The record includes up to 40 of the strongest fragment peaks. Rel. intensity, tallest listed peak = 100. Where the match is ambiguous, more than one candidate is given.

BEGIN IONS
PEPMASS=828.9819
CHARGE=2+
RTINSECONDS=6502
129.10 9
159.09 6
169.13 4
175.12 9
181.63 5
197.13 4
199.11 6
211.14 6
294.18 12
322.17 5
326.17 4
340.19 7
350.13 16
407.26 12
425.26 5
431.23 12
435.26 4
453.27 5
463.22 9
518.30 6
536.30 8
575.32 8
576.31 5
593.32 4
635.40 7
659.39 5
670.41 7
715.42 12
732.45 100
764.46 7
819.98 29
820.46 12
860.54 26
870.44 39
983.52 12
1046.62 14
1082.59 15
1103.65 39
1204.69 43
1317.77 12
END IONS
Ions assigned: 175.12 y1 +R, 425.26 y3 +HI, 635.40 y5 +PL, 732.45 y6 +P, 860.54 y7 +K, 1046.62 y8 +W, 1103.65 y9 +G, 1204.69 y10 +T, 1317.77 y11 +L, 659.39 y11^2, 764.46 y13^2 +PL, 340.19 b3 +EPL, 453.27 b4 +L, 715.42 y6-17, 322.17 b3-18, 435.26 b4-18, 536.30 b5-18, 593.32 b6-18, 199.11 a2, 819.98 precursor-18^2, 820.46 precursor-17^2, 211.14 int. PL, 159.09 immonium W
Rank 1: EPLLTGWKPPLHIR
Chance of being right: 99%
Mass error: -1.1 ppm | Intensity explained: 67% | Backbone bonds with an ion: 10 of 13 | Source protein: DEAD-box ATP-dependent RNA helicase 35 (RH35, Q9LU46) | Position in protein: 105-118 | Species: Arabidopsis thaliana | Specificity: one end was not made by the enzyme | Residues whose order the peaks leave open: P2-L3, P10-L11, H12-I13

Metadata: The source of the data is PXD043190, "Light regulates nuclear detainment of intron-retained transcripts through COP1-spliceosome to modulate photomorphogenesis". Derived from Arabidopsis thaliana. Recorded for this sample: genotype: DCS2 overexpression (YFP tag); treatment: immunoprecipitation bait DCS2 (YFP tag). Proteins were digested with trypsin. Tandem mass spectra were obtained on Orbitrap Fusion by means of HCD fragmentation.